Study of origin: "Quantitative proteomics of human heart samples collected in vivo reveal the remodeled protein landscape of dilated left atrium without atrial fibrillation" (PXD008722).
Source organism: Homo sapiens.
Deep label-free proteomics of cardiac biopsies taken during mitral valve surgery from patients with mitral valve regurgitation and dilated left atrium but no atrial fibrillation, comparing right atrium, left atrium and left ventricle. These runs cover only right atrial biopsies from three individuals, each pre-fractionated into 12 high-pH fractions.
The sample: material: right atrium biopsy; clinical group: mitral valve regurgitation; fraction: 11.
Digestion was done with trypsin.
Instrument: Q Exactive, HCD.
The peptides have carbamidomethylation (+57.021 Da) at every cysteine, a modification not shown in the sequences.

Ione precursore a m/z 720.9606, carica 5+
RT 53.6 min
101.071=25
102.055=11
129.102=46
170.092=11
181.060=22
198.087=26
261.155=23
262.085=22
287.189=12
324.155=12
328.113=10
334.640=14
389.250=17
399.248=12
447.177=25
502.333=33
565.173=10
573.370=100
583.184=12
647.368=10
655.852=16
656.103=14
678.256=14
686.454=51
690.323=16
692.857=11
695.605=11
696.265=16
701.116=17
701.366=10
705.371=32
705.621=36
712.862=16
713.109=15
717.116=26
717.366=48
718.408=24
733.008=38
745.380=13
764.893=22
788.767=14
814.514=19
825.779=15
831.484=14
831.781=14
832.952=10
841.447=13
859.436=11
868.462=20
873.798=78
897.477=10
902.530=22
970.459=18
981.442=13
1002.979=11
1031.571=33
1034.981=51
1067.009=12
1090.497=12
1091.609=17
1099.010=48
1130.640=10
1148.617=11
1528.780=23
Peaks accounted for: 647.368 y6, 718.408 y7 +A, 831.484 y8 +L, 902.530 y9 +A, 1031.571 y10 +E, 1130.640 y11 +V, 1528.780 y15, 764.893 y15 2+, 1148.617 y23 2+, 841.447 y25 3+ +PE, 873.798 y26 3+ +P, 897.477 y27 3+ +A, 583.184 b5, 696.265 b6 +I, 129.102 y1-H2O, 565.173 b5-H2O, 678.256 b6-H2O, 324.155 int(PPE), 328.113 int(PDD), 101.071 imm. Q, 102.055 imm. E
Sequence: TSM[+15.9949]CSIQSAPPEPATLKGTVPDDAVEALADSLGKK [90%]
PTMs: oxidation on M3; Formula: C152H254N40O56S2; Theoretical neutral mass: 3599.7699 Da; Precursor mass error: -0.9 ppm; Share of listed intensity explained: 30%; Cleavages seen: 13 of 34